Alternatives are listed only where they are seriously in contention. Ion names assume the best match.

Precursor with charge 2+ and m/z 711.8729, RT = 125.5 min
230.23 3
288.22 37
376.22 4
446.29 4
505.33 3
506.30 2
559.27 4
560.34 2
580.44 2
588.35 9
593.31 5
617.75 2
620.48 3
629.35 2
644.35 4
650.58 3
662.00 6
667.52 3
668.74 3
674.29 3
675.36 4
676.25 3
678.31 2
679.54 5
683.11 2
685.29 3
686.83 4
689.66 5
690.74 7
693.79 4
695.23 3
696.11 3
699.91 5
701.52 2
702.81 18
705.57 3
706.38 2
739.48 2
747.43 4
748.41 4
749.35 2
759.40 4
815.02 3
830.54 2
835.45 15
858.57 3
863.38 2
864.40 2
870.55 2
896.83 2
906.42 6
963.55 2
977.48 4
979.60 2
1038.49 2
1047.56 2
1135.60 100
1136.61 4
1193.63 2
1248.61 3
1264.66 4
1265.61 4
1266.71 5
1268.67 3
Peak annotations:
1135.60	b9
288.22	y2
702.81	prec-H2O++
835.45	b5
588.35	y6
906.42	b6
593.31	b3
446.29	b2
977.48	y9
1136.61	b9 isotope
1248.61	b10
963.55	b7
830.54	y8
706.38	b4
Likeliest peptide: (+229.16)-SEFIEAGGDIR
How sure: 99%
Mass error: -2.9 ppm
Matched intensity: 57%
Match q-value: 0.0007
Source protein: Fibrinogen alpha chain (Fga, P06399)
Taxon: Rattus norvegicus
Cleavage: one end was not made by the enzyme

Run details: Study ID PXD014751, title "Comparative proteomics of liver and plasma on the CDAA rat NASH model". Source species: Rattus norvegicus. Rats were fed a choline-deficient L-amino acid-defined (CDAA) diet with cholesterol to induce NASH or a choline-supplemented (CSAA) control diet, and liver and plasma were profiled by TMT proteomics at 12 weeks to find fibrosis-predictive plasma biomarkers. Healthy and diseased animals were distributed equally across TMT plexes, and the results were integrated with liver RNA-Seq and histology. Sample conditions: strain: Han Wistar (RjHan:WI); time: 12 weeks on diet; diet: CDAA and CSAA animals mixed in one TMT plex. Digested with trypsin. The fragmentation method was CID, and the measurements were made on Orbitrap Fusion Lumos. Fragment masses are of low resolution, good to about 0.5 m/z.